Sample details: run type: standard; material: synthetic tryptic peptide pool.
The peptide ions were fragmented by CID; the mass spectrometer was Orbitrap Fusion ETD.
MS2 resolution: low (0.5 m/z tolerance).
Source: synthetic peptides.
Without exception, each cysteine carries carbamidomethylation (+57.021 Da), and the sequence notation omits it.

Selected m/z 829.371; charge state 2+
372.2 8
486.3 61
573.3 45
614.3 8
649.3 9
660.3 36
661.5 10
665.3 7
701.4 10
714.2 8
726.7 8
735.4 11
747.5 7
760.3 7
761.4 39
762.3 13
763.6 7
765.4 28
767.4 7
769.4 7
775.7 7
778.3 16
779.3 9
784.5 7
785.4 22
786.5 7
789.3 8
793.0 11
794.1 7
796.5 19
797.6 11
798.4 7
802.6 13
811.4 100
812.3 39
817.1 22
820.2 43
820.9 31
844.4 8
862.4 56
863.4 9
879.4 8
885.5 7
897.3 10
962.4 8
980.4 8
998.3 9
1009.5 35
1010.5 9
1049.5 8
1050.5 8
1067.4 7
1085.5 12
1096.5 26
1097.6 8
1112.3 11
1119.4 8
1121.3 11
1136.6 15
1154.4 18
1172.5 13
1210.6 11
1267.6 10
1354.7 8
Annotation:
486.3: y4
573.3: y5 +S
660.3: y6 +S
761.4: y7 +T
862.4: y8 +T
1009.5: y9 +F
1096.5: y10 +S
1210.6: y11 +N
1267.6: y12 +G
1354.7: y13 +S
735.4: y14^2+ +D
649.3: b7
897.3: b9 +FT
998.3: b10 +T
1085.5: b11 +S
1172.5: b12 +S
372.2: y3-17
844.4: y8-18
778.3: b8-18
879.4: b9-18
980.4: b10-18
1067.4: b11-18
1154.4: b12-18
820.2: parent-18^2+
661.5: y6 13C
762.3: y7 13C
863.4: y8 13C
1010.5: y9 13C
1097.6: y10 13C
Best hit: TSDSGNSFTTSSPQNK
Confidence: high, 99%
Alternative assignments: nothing close
Chemical formula: C66H104N20O30 | Matched intensity: 53% | Cleavages seen: 11 of 15 | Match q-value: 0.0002 | Observed mass: 1656.727 Da | Termini: one end was not made by the enzyme